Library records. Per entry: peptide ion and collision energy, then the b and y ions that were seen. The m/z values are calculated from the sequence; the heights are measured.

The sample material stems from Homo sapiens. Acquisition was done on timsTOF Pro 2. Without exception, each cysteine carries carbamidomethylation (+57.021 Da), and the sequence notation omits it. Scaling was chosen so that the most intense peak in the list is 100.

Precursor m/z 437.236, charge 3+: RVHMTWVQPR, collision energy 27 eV
256.177 100 b2
393.236 46 b3
400.230 61 y3
406.205 91 b6++
499.299 48 y4
625.324 46 b5
685.378 32 y5
786.426 78 y6

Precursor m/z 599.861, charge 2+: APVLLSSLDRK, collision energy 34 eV
494.334 54 b5
531.325 32 y4
618.357 71 y5
705.389 100 y6
818.473 87 y7
931.557 36 y8
1030.625 38 y9

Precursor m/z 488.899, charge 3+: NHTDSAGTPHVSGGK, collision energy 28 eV
447.256 56 y5
468.184 37 b4
509.720 33 b10++
659.792 75 b14++
681.368 100 y7
683.274 87 b7
782.416 95 y8
839.437 54 y9

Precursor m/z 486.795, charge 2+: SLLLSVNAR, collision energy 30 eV
246.156 20 y2
314.207 20 b3
360.199 18 y3
427.292 17 b4
459.267 21 y4
546.299 58 y5
659.383 100 y6
772.468 66 y7

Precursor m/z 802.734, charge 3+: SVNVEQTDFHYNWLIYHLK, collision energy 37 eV
260.197 56 y2
301.151 62 b3
397.256 29 y3
400.219 98 b4
529.262 31 b5
560.319 34 y4
657.320 58 b6
673.403 27 y5
693.870 79 y10++
767.404 58 y11++
786.487 22 y6
824.917 37 y12++
875.441 39 y13++
939.470 100 y14++
1003.992 44 y15++
1005.473 50 b16++
1020.463 38 b9
1053.526 56 y16++
1086.609 26 y8
1110.547 66 y17++
1160.081 38 y18++

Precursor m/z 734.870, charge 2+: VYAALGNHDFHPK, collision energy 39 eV
244.166 11 y2
334.176 100 b3
381.224 49 y3
405.213 93 b4
518.297 18 b5
528.293 96 y4
575.319 52 b6
643.320 39 y5
780.379 48 y6
826.421 46 b8
894.422 56 y7
941.448 37 b9
951.443 49 y8
1064.527 41 y9
1088.516 29 b10
1135.564 22 y10
1206.601 46 y11
1225.575 9 b11

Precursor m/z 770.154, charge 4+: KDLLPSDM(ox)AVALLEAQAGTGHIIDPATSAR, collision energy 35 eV
301.666 44 y6++
357.213 46 b3
434.236 34 y4
470.297 32 b4
494.244 57 b9++
543.779 40 b10++
567.350 27 b5
579.297 34 b11++
602.326 46 y6
635.839 61 b12++
648.339 100 y13++
654.382 24 b6
683.857 50 y14++
692.381 66 b13++
717.353 35 y7
747.887 26 y15++
756.903 41 b14++
769.409 29 b7
783.405 46 y16++
792.421 37 b15++
830.437 28 y8
847.926 34 y17++
856.450 48 b16++
891.969 39 b17++
904.469 32 y18++
916.444 30 b8
920.480 32 b18++
943.521 28 y9
961.010 38 y19++
987.482 30 b9
996.529 43 y20++
1046.063 33 y21++
1068.044 3 b21++
1086.550 13 b10
1157.587 20 b11
1270.671 38 b12
1322.686 9 b26++

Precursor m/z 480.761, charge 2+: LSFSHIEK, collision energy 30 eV
526.298 37 y4
572.283 37 b5
613.330 49 y5
760.399 100 y6
847.431 22 y7

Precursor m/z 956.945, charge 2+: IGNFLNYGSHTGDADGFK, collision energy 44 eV
285.156 51 b3
351.203 71 y3
432.224 35 b4
537.267 40 y5
709.315 100 y7
810.363 46 y8
822.414 19 b7
879.436 42 b8
1091.475 12 y11
1254.539 27 y12
1368.582 32 y13
1481.666 38 y14
1562.687 32 b15
1619.708 4 b16

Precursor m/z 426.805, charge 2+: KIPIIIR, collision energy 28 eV
242.186 47 b2
401.287 45 y3
514.371 53 y4
611.424 100 y5
724.508 39 y6

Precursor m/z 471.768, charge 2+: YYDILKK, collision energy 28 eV
275.208 38 y2
327.134 33 b2
388.292 92 y3
442.161 96 b3
501.376 40 y4
616.403 99 y5
779.466 100 y6

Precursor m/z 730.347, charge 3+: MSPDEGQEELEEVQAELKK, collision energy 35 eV
275.208 21 y2
408.253 41 y7++
431.159 15 b4
517.334 11 y4
560.202 25 b5
588.372 27 y5
617.224 24 b6
716.430 23 y6
722.880 32 y12++
745.282 30 b7
786.909 23 y13++
815.420 36 y14++
815.499 23 y7
874.325 17 b8
879.941 20 y15++
937.455 34 y16++
944.541 23 y8
985.981 100 y17++
1003.367 21 b9
1029.497 42 y18++
1073.584 22 y9
1186.668 24 y10
1315.710 15 y11
1374.537 16 b12

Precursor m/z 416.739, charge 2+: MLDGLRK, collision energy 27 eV
360.159 40 b3
416.298 42 y3
473.319 35 y4
588.346 92 y5
686.365 29 b6
701.430 100 y6

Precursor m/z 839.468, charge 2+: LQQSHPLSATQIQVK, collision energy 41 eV
370.208 31 b3
374.240 47 y3
487.324 40 y4
594.299 83 b5
615.382 32 y5
787.467 48 y7
874.499 100 y8
891.468 36 b8
962.505 9 b9
1063.553 47 b10
1084.636 30 y10
1221.695 23 y11